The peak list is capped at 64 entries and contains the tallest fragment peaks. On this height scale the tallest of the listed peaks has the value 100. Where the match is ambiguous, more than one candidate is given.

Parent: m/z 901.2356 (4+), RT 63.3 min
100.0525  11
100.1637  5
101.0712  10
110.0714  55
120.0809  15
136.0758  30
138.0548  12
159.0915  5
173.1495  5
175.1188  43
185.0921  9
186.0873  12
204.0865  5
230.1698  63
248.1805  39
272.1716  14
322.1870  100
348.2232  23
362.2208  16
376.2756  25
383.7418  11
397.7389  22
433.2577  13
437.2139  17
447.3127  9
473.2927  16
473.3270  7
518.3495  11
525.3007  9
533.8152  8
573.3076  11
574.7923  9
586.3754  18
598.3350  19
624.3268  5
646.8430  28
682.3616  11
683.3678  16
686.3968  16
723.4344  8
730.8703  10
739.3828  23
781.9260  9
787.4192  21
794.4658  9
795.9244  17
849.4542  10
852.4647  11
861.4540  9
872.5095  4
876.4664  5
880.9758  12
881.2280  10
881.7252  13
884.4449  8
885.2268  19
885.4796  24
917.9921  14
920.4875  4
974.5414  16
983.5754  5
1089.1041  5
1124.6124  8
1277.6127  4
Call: DK(+229.16)IHAATM(+15.99)ENANILLQIDNSK(+229.16)LAADDFR
Confidence: high
Modifications: a TMT 6/10/11-plex tag on K2, oxidation on M8 and a TMT 6/10/11-plex tag on K21 | Precursor error: +4.4 ppm | Cleavages seen: 12 of 27 | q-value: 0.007 | From protein: Si:ch211-156l18.7 (KRT19, A0A669C559) | Residues the ladder does not order: D1-K2, T7-I13, Q16-D18, N19-D25
Fragment ions:
| m/z | ion |
|---|---|
| 101.0712 | Q immonium |
| 110.0714 | H immonium |
| 120.0809 | F immonium |
| 175.1188 | y1 |
| 186.0873 | int(NA) |
| 230.1698 | whole tag |
| 322.1870 | y2 |
| 362.2208 | b4 2+ |
| 397.7389 | b5 2+ |
| 433.2577 | b6 2+ |
| 437.2139 | y3 |
| 473.2927 | b2 |
| 586.3754 | b3 |
| 683.3678 | y10 2+ |
| 723.4344 | b4 |
| 794.4658 | b5 |
| 861.4540 | y13 2+ |
| 885.2268 | parent-CH4SO 4+ |
| 885.4796 | parent-CH4SO 4+ isotope |
| 917.9921 | y14 2+ |
| 974.5414 | y15 2+ |

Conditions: The material is from Oreochromis niloticus niloticus. Sample conditions: fraction: 10. Digested with trypsin. Mass spectrometer Q Exactive, fragmentation HCD.